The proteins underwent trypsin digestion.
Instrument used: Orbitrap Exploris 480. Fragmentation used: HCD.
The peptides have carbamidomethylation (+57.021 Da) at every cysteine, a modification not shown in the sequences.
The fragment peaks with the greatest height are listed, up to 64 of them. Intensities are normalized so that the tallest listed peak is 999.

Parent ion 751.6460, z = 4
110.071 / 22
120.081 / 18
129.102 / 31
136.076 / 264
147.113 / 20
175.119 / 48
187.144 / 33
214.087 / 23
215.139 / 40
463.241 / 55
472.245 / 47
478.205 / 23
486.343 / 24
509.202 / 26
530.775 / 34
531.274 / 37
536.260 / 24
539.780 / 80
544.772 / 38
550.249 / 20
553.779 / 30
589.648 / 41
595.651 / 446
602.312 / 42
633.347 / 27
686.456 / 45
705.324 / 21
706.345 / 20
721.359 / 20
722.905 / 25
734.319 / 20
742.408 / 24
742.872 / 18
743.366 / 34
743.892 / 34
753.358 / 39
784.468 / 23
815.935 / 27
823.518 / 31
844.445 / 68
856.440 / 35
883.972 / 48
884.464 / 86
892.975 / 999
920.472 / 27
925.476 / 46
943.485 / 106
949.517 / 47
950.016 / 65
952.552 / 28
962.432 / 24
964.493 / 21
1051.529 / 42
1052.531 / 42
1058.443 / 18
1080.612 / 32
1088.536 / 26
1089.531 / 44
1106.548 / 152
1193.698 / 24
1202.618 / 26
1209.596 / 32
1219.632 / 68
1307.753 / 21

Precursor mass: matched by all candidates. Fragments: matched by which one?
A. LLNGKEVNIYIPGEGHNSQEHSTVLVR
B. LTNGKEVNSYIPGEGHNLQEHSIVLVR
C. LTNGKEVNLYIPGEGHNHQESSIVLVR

B, LTNGKEVNSYIPGEGHNLQEHSIVLVR.

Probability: 0.99
Identified fragments: 110.07: imm(H), 136.08: imm(Y), 175.12: y1, 187.14: a2, 215.14: b2, 463.24: b9-H2O++, 472.25: b9++, 478.21: PGEGH internal, 486.34: y4, 544.77: b10-H2O++, 553.78: b10++, 595.65: y16+++, 633.35: y17+++, 686.46: y6, 722.91: y12++, 742.41: b7, 742.87: b14-H2O++, 743.37: b14-NH3++, 815.94: y14++, 823.52: y7, 844.45: y15++, 883.97: y16-H2O++, 884.46: y16-NH3++, 892.98: y16++, 925.48: b9-H2O, 943.49: b9, 949.52: y17++, 950.02: y17++ isotope, 952.55: y8, 1080.61: y9, 1088.54: b10-H2O, 1089.53: b10-NH3, 1106.55: b10, 1193.70: y10, 1202.62: b11-NH3, 1219.63: b11, 1307.75: y11